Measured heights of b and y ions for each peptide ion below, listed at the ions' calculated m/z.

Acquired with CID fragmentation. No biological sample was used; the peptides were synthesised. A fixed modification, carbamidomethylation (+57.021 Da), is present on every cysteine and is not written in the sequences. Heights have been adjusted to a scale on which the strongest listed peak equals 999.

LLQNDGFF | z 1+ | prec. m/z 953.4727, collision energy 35
- 355.23 ... 50 "b3"
- 370.18 ... 10 "y3"
- 469.28 ... 30 "b4"
- 485.20 ... 30 "y4"
- 584.30 ... 320 "b5"
- 599.25 ... 160 "y5"
- 641.33 ... 380 "b6"
- 727.30 ... 380 "y6"
- 788.39 ... 999 "b7"
- 840.39 ... 80 "y7"

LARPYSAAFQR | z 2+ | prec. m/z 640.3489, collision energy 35
- 296.66 ... 10 "y5 2+"
- 303.18 ... 10 "y2"
- 341.23 ... 190 "b3"
- 415.73 ... 50 "b8 2+"
- 450.25 ... 20 "y3"
- 470.24 ... 40 "y8 2+"
- 489.26 ... 30 "b9 2+"
- 521.28 ... 30 "y4"
- 548.29 ... 70 "y9 2+"
- 553.29 ... 10 "b10 2+"
- 583.81 ... 40 "y10 2+"
- 592.32 ... 50 "y5"
- 601.35 ... 30 "b5"
- 679.35 ... 110 "y6"
- 688.38 ... 20 "b6"
- 759.41 ... 70 "b7"
- 830.45 ... 230 "b8"
- 842.42 ... 50 "y7"
- 939.47 ... 999 "y8"
- 977.52 ... 170 "b9"
- 1105.58 ... 170 "b10"

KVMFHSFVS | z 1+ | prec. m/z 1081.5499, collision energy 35
- 576.28 ... 50 "y5"
- 643.34 ... 130 "b5"
- 723.35 ... 30 "y6"
- 730.37 ... 80 "b6"
- 854.39 ... 50 "y7"
- 877.44 ... 270 "b7"
- 953.45 ... 40 "y8"
- 976.51 ... 999 "b8"

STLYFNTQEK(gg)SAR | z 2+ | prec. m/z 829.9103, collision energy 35
- 246.16 ... 40 "y2"
- 302.17 ... 90 "b3"
- 333.19 ... 310 "y3"
- 416.72 ... 80 "y6 2+"
- 465.23 ... 200 "b4"
- 467.24 ... 30 "y7 2+"
- 524.26 ... 60 "y8 2+"
- 575.33 ... 430 "y4"
- 597.80 ... 270 "y9 2+"
- 612.30 ... 110 "b5"
- 663.82 ... 160 "b10 2+"
- 679.33 ... 629 "y10 2+"
- 704.37 ... 519 "y5"
- 707.34 ... 50 "b11 2+"
- 726.35 ... 110 "b6"
- 735.87 ... 490 "y11 2+"
- 742.85 ... 50 "b12 2+"
- 786.39 ... 50 "y12 2+"
- 832.43 ... 20 "y6"
- 933.47 ... 539 "y7"
- 955.45 ... 50 "b8"
- 1047.52 ... 969 "y8"
- 1084.49 ... 70 "b9"
- 1194.59 ... 999 "y9"
- 1326.63 ... 150 "b10"
- 1357.65 ... 170 "y10"
- 1413.66 ... 90 "b11"
- 1470.73 ... 40 "y11"
- 1484.70 ... 80 "b12"

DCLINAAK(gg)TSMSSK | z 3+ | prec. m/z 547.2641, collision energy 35
- 234.14 ... 20 "y2"
- 276.06 ... 240 "b2"
- 321.18 ... 40 "y3"
- 389.15 ... 150 "b3"
- 441.72 ... 220 "y7 2+"
- 452.22 ... 80 "y4"
- 477.24 ... 80 "y8 2+"
- 500.75 ... 100 "b8 2+"
- 502.23 ... 110 "b4"
- 512.76 ... 90 "y9 2+"
- 539.25 ... 130 "y5"
- 569.78 ... 310 "y10 2+"
- 594.79 ... 10 "b10 2+"
- 616.28 ... 30 "b5"
- 626.32 ... 609 "y11 2+"
- 640.30 ... 250 "y6"
- 682.86 ... 999 "y12 2+"
- 687.31 ... 50 "b6"
- 703.82 ... 40 "b12 2+"
- 747.34 ... 10 "b13 2+"
- 758.35 ... 50 "b7"
- 762.88 ... 50 "y13 2+"
- 882.43 ... 50 "y7"
- 953.47 ... 20 "y8"
- 1024.51 ... 10 "y9"

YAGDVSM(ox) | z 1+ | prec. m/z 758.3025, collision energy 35
- 235.11 ... 90 "b2"
- 253.09 ... 100 "y2"
- 352.15 ... 140 "y3"
- 407.16 ... 190 "b4"
- 467.18 ... 40 "y4"
- 506.22 ... 999 "b5"
- 524.20 ... 320 "y5"
- 593.26 ... 420 "b6"
- 595.24 ... 30 "y6"

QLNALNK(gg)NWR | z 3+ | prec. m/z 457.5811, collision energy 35
- 175.12 ... 120 "y1"
- 238.12 ... 20 "y3 2+"
- 242.15 ... 50 "b2"
- 356.19 ... 40 "b3"
- 359.19 ... 480 "y4 2+"
- 361.20 ... 420 "y2"
- 416.21 ... 999 "y5 2+"
- 427.23 ... 120 "b4"
- 448.75 ... 320 "b7 2+"
- 472.76 ... 919 "y6 2+"
- 475.24 ... 859 "y3"
- 505.77 ... 30 "b8 2+"
- 508.28 ... 380 "y7 2+"
- 540.31 ... 40 "b5"
- 565.30 ... 569 "y8 2+"
- 598.81 ... 20 "b9 2+"
- 621.84 ... 60 "y9 2+"
- 654.36 ... 60 "b6"
- 717.38 ... 140 "y4"
- 831.42 ... 160 "y5"
- 944.51 ... 10 "y6"

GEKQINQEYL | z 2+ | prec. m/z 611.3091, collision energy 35
- 295.17 ... 240 "y2"
- 315.17 ... 30 "b3"
- 399.71 ... 20 "b7 2+"
- 424.21 ... 70 "y3"
- 443.22 ... 90 "b4"
- 464.23 ... 30 "b8 2+"
- 518.28 ... 40 "y8 2+"
- 545.76 ... 999 "b9 2+"
- 552.27 ... 220 "y4"
- 556.31 ... 519 "b5"
- 666.31 ... 400 "y5"
- 670.35 ... 170 "b6"
- 779.39 ... 80 "y6"
- 798.41 ... 170 "b7"
- 907.45 ... 110 "y7"
- 927.45 ... 320 "b8"
- 1035.55 ... 20 "y8"
- 1090.52 ... 80 "b9"

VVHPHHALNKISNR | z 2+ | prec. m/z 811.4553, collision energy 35
- 289.16 ... 10 "y2"
- 336.20 ... 360 "b3"
- 376.19 ... 70 "y3"
- 458.27 ... 20 "y8 2+"
- 489.28 ... 70 "y4"
- 526.80 ... 100 "y9 2+"
- 570.31 ... 70 "b5"
- 595.33 ... 220 "y10 2+"
- 617.37 ... 70 "y5"
- 623.86 ... 20 "b11 2+"
- 643.86 ... 849 "y11 2+"
- 707.37 ... 130 "b6"
- 712.39 ... 260 "y12 2+"
- 724.40 ... 30 "b13 2+"
- 731.42 ... 100 "y6"
- 761.92 ... 70 "y13 2+"
- 778.41 ... 100 "b7"
- 844.50 ... 170 "y7"
- 891.49 ... 50 "b8"
- 915.54 ... 280 "y8"
- 1005.54 ... 40 "b9"
- 1052.60 ... 370 "y9"
- 1133.63 ... 30 "b10"
- 1189.65 ... 150 "y10"
- 1246.72 ... 20 "b11"
- 1286.71 ... 999 "y11"
- 1423.77 ... 10 "y12"
- 1447.79 ... 10 "b13"

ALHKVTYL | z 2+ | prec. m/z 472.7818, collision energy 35
- 185.13 ... 30 "b2"
- 295.17 ... 80 "y2"
- 322.19 ... 80 "b3"
- 380.72 ... 999 "y6 2+"
- 396.21 ... 10 "y3"
- 407.23 ... 410 "b7 2+"
- 437.26 ... 90 "y7 2+"
- 450.28 ... 70 "b4"
- 549.35 ... 60 "b5"
- 623.38 ... 130 "y5"
- 650.40 ... 80 "b6"
- 760.44 ... 150 "y6"
- 813.46 ... 60 "b7"

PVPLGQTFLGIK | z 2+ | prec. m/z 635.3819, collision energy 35
- 197.13 ... 20 "b2"
- 537.32 ... 999 "y10 2+"
- 863.50 ... 40 "y8"
- 1073.64 ... 230 "y10"